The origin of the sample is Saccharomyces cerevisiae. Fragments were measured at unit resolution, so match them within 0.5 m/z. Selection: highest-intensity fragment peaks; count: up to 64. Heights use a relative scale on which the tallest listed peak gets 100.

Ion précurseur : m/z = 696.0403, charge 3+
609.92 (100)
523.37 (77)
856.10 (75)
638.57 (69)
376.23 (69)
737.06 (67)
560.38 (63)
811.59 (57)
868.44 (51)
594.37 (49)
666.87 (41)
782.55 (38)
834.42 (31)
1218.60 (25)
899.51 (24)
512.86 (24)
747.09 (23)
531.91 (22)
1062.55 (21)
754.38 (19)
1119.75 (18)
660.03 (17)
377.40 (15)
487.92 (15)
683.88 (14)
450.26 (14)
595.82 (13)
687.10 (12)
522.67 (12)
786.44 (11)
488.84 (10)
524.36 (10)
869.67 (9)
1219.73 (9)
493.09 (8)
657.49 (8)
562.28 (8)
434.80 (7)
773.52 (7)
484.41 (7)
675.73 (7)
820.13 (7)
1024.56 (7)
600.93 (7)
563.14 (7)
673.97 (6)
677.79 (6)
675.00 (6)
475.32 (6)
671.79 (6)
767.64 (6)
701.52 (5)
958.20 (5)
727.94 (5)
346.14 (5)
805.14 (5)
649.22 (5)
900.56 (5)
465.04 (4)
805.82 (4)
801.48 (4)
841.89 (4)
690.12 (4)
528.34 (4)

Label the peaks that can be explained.
376.23 y1+; 523.37 y2+; 594.37 y3+; 754.38 y4+; 811.59 y5+; 868.44 y6+; 434.80 y6++; 484.41 y7++; 1024.56 y8+; 512.86 y8++; 528.34 b3+; 657.49 b4+; 786.44 b5+; 899.51 b6+; 450.26 b6++; 1062.55 b7+; 531.91 b7++; 560.38 b8++; 1218.60 b9+; 609.92 b9++; 638.57 b10++; 666.87 b11++; 747.09 b12++; 782.55 b13++; 856.10 b14++; 600.93 b9-H2O++; 773.52 b13-H2O++; 377.40 y1+ iso1; 524.36 y2+ iso1; 900.56 b6+ iso1; 1219.73 b9+ iso1

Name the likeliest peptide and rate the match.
{"(tmt)-NIAEEIYGVGGC(cam)AFK(tmt)": "99%"}

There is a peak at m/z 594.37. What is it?
The ion observed at m/z 594.37 is y3+. It represents the last 3 residues (AFK), charge 1+.

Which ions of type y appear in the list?
y1, y2, y3, y4, y5, y6, y7 and y8.

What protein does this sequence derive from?
Arginyl-tRNA--protein transferase 1 (ATE1, P16639), residues 371 to 385.